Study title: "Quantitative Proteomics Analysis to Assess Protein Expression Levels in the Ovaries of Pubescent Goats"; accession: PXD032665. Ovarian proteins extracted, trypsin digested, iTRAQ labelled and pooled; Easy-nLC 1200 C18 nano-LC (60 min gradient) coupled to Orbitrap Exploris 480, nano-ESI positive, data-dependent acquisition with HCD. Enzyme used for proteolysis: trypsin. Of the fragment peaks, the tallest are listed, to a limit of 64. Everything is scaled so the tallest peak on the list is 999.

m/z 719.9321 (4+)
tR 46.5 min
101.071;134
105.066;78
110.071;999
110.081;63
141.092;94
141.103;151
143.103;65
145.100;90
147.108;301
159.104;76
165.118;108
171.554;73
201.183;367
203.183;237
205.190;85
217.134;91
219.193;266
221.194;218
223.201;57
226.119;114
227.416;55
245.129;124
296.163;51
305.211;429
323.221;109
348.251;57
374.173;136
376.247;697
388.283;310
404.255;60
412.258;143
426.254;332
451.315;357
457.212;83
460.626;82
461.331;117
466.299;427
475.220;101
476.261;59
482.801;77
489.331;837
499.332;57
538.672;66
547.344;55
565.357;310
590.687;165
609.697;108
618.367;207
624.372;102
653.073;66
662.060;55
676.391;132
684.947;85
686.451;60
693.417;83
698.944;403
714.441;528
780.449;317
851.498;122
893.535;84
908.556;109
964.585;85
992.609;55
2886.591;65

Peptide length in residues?
17 amino acid residues.

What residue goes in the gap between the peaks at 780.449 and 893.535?
It works out to 113.086, which fits leucine or isoleucine (L/I) (residue mass 113.084).

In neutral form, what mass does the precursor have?
2875.699 Da; that is (m/z − 1.00728) times 4.

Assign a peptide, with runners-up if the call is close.
(+304.21)-ALPQHLK(+304.21)PFETLLSQNK(+304.21) (prob. 0.99)

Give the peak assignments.
| m/z | ion |
|---|---|
| 101.07 | Q immonium |
| 110.07 | H immonium |
| 217.13 | PF-CO internal |
| 226.12 | PQ internal |
| 245.13 | PF internal |
| 305.21 | intact tag |
| 348.25 | a1 |
| 376.25 | b1 |
| 426.25 | b5²⁺ |
| 451.32 | y1 |
| 466.30 | b7³⁺ |
| 475.22 | PFET internal |
| 476.26 | LPQH internal |
| 482.80 | b6²⁺ |
| 489.33 | b2 |
| 565.36 | y2 |
| 590.69 | b10³⁺ |
| 624.37 | b11³⁺ |
| 662.06 | b12³⁺ |
| 676.39 | y3-NH3 |
| 686.45 | a4 |
| 693.42 | y3 |
| 698.94 | b7²⁺ |
| 714.44 | b4 |
| 780.45 | y4 |
| 851.50 | b5 |
| 893.54 | y5 |
| 908.56 | PQHLK(+304.21) internal |
| 964.59 | b6 |

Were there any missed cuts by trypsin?
No missed sites.